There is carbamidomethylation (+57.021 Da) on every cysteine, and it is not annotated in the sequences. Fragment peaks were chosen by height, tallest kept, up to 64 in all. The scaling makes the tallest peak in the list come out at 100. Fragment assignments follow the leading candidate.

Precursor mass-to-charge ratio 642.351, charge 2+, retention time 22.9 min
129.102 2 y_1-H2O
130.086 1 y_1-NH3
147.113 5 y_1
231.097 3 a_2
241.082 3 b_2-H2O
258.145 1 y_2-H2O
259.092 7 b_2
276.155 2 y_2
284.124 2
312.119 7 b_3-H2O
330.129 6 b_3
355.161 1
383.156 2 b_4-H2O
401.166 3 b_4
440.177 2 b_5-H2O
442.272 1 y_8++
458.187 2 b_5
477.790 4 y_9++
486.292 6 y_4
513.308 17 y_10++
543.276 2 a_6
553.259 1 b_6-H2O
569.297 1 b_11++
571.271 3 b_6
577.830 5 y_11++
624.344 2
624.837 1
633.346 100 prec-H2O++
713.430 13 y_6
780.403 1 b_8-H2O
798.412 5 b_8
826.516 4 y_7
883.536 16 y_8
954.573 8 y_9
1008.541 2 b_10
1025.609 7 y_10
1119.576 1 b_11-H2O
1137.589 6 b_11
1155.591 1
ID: EEAAGIARPLEK
Reliability: firm, 99%
Mods: none
Molecular formula: C55H94N16O19
Calculated mass: 1282.6881 Da
Explained intensity: 97%
Bond coverage: 9 of 11
Order taken from the database: A7-R8, P9-L10

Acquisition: Sample details: run type: standard. The method of fragmentation was HCD. The sample consists of synthetic peptides.